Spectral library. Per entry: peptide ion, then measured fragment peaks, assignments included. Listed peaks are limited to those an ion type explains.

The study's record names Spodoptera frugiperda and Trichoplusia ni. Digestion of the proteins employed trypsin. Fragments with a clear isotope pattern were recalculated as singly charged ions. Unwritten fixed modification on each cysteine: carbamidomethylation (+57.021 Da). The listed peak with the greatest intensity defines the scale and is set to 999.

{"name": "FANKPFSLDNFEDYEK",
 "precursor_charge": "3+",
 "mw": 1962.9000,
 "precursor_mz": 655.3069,
 "peak_mz": [120.081, 129.102, 191.118, 147.113, 136.076, 130.086, 219.113, 554.246, 683.288, 439.214, 830.355, 258.145, 1059.425, 276.155, 560.271, 792.401, 944.393, 1503.658, 332.163, 333.155, 392.143],
 "ab": [999, 332, 218, 187, 147, 116, 101, 99, 95, 92, 73, 67, 60, 58, 49, 49, 42, 41, 38, 31, 31],
 "ann": ["Imm-F", "y1-H2O", "a2", "y1", "Imm-Y", "y1-NH3", "b2", "y4", "y5", "y3", "y6", "y2-H2O", "y8", "y2", "internal-PFSLD", "b7", "y7", "y12", "internal-PFS", "b3", "internal-FED"]}
Conf.: confident, 99%

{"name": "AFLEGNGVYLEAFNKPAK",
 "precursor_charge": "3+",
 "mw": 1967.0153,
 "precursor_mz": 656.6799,
 "peak_mz": [120.081, 191.118, 136.076, 219.113, 1180.637, 129.102, 315.202, 904.491, 147.113, 775.449, 1017.574, 215.139, 235.144, 243.135, 201.123, 130.086, 704.408, 263.139, 218.150, 229.093, 249.160, 277.155, 557.341, 443.297, 332.196, 172.072, 169.097, 314.169, 141.102],
 "ab": [999, 716, 386, 359, 330, 244, 214, 163, 153, 132, 128, 128, 126, 93, 89, 84, 69, 60, 60, 58, 57, 55, 54, 49, 45, 43, 42, 39, 35],
 "ann": ["Imm-F", "a2", "Imm-Y", "b2", "y10", "y1-H2O", "y3", "y8", "y1", "y7", "y9", "internal-LE-CO", "internal-VY-CO", "internal-LE", "y2-NH3", "y1-NH3", "y6", "internal-VY", "y2", "internal-GNG", "internal-YL-CO", "internal-YL", "y5", "y4", "b3", "internal-GN", "internal-PA", "internal-LEA", "internal-PA-CO"]}
Conf.: confident, 99%

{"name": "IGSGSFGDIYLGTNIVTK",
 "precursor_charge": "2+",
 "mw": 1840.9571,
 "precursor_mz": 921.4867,
 "peak_mz": [732.425, 1008.572, 120.081, 248.161, 845.511, 1293.707, 347.229, 147.113, 129.102, 386.204, 136.076, 171.113, 201.123, 130.086, 721.313, 1121.661, 1440.768, 574.358, 320.124, 145.061, 1236.688, 703.300, 460.314, 549.269, 228.134, 289.114, 229.118, 230.150, 816.389, 329.181, 384.188, 258.145, 173.129, 216.098, 531.255, 292.129],
 "ab": [999, 938, 804, 666, 648, 638, 572, 571, 488, 368, 343, 331, 286, 283, 269, 269, 214, 208, 204, 181, 179, 177, 176, 173, 168, 158, 156, 148, 147, 140, 138, 136, 131, 130, 130, 121],
 "ann": ["y7", "y9", "Imm-F", "y2", "y8", "y12", "y3", "y1", "y1-H2O", "internal-LGTN", "Imm-Y", "b2", "internal-VT", "y1-NH3", "b8", "y10", "y13", "y5", "internal-FGD", "internal-GS", "y11", "b8-H2O", "y4", "b6", "internal-NI", "internal-GSGS", "internal-DI", "a3", "b9-H2O", "internal-TNI", "b5-H2O", "b3", "internal-VT-CO", "internal-TN", "b6-H2O", "internal-GSF"]}
Conf.: confident, 99%

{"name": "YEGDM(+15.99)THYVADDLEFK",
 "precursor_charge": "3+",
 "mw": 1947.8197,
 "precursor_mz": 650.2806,
 "peak_mz": [136.076, 265.118, 110.072, 294.181, 120.081, 147.113, 129.103, 130.087, 293.114, 1099.529, 936.466, 837.399, 1236.590, 326.168, 277.119, 1592.723, 536.309, 405.218, 423.220, 1656.716],
 "ab": [999, 305, 272, 195, 146, 131, 124, 73, 68, 63, 56, 52, 49, 48, 42, 41, 38, 37, 29, 26],
 "ann": ["Imm-Y", "a2", "Imm-H", "y2", "Imm-F", "y1", "y1-H2O", "y1-NH3", "b2", "y9", "y8", "y7", "y10", "y5^2", "internal-EF", "y14-CH4SO", "y4", "y3-H2O", "y3", "y14"]}
Conf.: confident, 99%